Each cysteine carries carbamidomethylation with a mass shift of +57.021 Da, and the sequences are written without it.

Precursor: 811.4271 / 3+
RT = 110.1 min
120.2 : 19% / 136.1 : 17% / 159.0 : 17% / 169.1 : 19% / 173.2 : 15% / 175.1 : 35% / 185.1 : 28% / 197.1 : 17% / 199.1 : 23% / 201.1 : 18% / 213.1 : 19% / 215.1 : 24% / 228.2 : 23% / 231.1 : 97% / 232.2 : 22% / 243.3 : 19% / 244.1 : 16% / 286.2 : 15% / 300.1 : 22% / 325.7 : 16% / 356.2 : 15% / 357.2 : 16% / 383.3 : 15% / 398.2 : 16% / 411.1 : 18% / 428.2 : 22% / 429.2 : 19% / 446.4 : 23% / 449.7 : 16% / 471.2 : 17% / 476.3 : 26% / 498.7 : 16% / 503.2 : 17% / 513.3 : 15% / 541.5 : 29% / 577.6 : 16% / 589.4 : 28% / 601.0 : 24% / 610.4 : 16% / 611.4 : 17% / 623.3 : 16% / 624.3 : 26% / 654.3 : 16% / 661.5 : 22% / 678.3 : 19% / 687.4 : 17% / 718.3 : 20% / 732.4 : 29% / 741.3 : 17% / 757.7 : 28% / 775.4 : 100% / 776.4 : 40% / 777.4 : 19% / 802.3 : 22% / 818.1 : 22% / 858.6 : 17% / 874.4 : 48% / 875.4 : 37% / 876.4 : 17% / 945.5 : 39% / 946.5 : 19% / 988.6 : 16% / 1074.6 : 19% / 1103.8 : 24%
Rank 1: LNEALTVVEAGNFEAVGEISTLR [0.99]
Elemental formula: C106H174N28O37 | Calculated monoisotopic mass: 2431.2595 Da | Error: +0.0 ppm | Share of listed intensity explained: 33% | Protein: Proteasome-associated ATPase (mpa, A0QZ54) | Position in protein: 147-169 | Species: Mycolicibacterium smegmatis | Stretches of unproven order: L1-N2, L5-E9, A10-N12, S20-L22
Fragment ions:
| m/z | ion |
|---|---|
| 120.2 | F immonium |
| 175.1 | y1 |
| 228.2 | b2 |
| 357.2 | b3 |
| 428.2 | b4 |
| 476.3 | y4 |
| 513.3 | a5 |
| 589.4 | y5 |
| 611.4 | y11²⁺ |
| 718.3 | y6 |
| 732.4 | y14²⁺ |
| 775.4 | y7 |
| 776.4 | y7 M+1 |
| 874.4 | y8 |
| 945.5 | y9 |
| 1074.6 | y10 |

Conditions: In terms of species, the sample is from Mycolicibacterium smegmatis. Sample conditions: material: whole cells; medium: Middlebrook 7H9; time: mid-exponential phase (OD600 0.8); genotype: wild type. The sample was digested using trypsin. Data were collected on Orbitrap Fusion. Fragment m/z values are accurate only to about 0.5.